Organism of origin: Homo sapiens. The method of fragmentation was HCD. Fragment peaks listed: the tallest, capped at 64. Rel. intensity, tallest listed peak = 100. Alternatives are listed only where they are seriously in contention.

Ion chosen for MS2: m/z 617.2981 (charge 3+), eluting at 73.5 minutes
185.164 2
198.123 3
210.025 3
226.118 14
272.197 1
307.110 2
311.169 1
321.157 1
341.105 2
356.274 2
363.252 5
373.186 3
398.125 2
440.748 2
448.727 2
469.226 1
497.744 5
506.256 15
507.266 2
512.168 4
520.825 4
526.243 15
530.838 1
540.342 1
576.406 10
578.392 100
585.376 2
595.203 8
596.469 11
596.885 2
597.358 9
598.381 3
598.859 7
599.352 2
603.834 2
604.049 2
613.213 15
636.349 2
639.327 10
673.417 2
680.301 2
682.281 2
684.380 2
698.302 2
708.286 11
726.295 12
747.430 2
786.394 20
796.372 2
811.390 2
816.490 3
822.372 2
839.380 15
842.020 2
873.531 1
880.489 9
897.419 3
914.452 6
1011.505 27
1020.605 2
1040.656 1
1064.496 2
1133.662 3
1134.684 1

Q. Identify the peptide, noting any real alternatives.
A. (carb)-C(cam)HGNTLLPQFLGMYR
Certainty: 99%

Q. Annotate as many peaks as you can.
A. 1011.505 -> y(8) | 786.394 -> y(6) | 506.256 -> y(8)++ | 839.380 -> b(7) | 526.243 -> y(4) | 613.213 -> b(5) | 226.118 -> internal-PQ | 726.295 -> b(6) | 708.286 -> b(6)-H2O | 639.327 -> y(5) | 595.203 -> b(5)-H2O | 914.452 -> y(7) | 497.744 -> y(8)-NH3++ | 512.168 -> b(4) | 198.123 -> internal-PQ-CO | 373.186 -> internal-PQF | 897.419 -> y(7)-NH3 | 307.110 -> b(5)++ | 698.302 -> a(6) | 1064.496 -> b(9) | 811.390 -> a(7) | 341.105 -> b(2) | 398.125 -> b(3) | 469.226 -> y(3) | 321.157 -> y(2)-NH3

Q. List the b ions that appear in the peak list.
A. b2, b3, b4, b5, b6, b7 and b9.

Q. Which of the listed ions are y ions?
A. y3, y4, y5, y6, y7 and y8.

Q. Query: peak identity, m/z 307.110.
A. The peak at m/z 307.110 is assigned to b(5)++, which represents the first 5 residues (CHGNT), charge 2+.